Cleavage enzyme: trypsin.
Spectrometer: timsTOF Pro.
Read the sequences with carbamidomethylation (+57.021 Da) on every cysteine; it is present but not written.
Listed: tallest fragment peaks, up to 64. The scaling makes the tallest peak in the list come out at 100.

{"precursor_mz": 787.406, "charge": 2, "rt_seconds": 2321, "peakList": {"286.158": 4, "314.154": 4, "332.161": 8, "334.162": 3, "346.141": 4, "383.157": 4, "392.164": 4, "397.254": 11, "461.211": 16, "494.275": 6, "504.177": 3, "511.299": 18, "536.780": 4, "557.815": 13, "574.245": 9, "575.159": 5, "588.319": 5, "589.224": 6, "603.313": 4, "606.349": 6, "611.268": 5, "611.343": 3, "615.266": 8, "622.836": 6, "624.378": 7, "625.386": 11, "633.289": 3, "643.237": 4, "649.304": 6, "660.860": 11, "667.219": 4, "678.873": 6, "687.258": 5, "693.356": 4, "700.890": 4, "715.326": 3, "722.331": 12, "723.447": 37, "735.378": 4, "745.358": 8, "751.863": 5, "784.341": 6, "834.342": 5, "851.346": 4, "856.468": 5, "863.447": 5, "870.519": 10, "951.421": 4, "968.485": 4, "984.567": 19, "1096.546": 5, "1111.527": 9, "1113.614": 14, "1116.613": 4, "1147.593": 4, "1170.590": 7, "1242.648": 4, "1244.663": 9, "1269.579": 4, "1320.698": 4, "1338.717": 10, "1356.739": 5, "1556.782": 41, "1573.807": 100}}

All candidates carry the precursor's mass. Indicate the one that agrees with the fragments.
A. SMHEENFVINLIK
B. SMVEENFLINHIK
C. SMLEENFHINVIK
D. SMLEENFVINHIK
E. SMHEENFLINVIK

D, that is, SMLEENFVINHIK. Matching b and y ions: 0 for A, 3 for B, 8 for C, 11 for D and 0 for E.

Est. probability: 99%
Labelled peaks:
b3-H2O 314.15
b3 332.16
y3 397.25
b4 461.21
y4-NH3 494.28
y4 511.30
y5 624.38
b11-NH3(2+) 649.30
b6-NH3 687.26
y6 723.45
y12-NH3(2+) 735.38
b7-NH3 834.34
b7 851.35
y7 870.52
y8 984.57
y9 1113.61
y10 1242.65
y11-NH3 1338.72
precursor 1573.81